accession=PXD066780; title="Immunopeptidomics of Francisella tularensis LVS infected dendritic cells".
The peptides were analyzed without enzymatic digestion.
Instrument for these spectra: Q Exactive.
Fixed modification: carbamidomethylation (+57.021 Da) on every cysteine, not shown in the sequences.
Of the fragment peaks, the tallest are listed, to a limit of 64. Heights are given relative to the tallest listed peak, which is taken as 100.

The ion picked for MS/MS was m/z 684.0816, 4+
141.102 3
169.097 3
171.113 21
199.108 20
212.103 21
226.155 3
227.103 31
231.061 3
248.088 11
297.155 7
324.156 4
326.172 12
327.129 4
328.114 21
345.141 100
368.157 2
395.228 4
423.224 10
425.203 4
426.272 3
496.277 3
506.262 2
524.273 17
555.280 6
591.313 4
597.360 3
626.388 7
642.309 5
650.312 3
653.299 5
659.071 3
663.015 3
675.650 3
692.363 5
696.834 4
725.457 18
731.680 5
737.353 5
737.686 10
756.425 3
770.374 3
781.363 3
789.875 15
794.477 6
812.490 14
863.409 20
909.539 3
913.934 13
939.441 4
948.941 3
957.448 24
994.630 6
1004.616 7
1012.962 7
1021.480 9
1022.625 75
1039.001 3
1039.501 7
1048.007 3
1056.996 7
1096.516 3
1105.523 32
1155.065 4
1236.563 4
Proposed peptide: TPPEVPAQSTFWRPQTQEERPHD
How sure: 99%
Next best: none
Calculated mass: 2732.2943 Da
Intensity explained: 42%
Bonds covered: 14 of 22
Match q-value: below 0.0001
Source protein: Transmembrane protein C16orf54 homolog (Q8C708)
Species: Mus musculus
Assignments: a2 (171.11), b2 (199.11), int(PAQ) (297.16), int(PPE) (324.16), int(PEV) (326.17), y3 (368.16), int(PPEV) (423.22), b4 (425.20), a5 (496.28), b5-18 (506.26), b5 (524.27), int(PPEVPA) (591.31), y5 (653.30), b7 (692.36), y11^2+ (696.83), y18^3+ (737.35), y18^3+ isotope (737.69), y19^3+ (770.37), y12-17^2+ (781.36), y12^2+ (789.88), y13^2+ (863.41), y14^2+ (913.93), y15-17^2+ (948.94), y15^2+ (957.45), y16-17^2+ (1012.96), y16^2+ (1021.48), y17^2+ (1057.00), b19-18^2+ (1096.52), b19^2+ (1105.52), y19^2+ (1155.07), y10 (1236.56)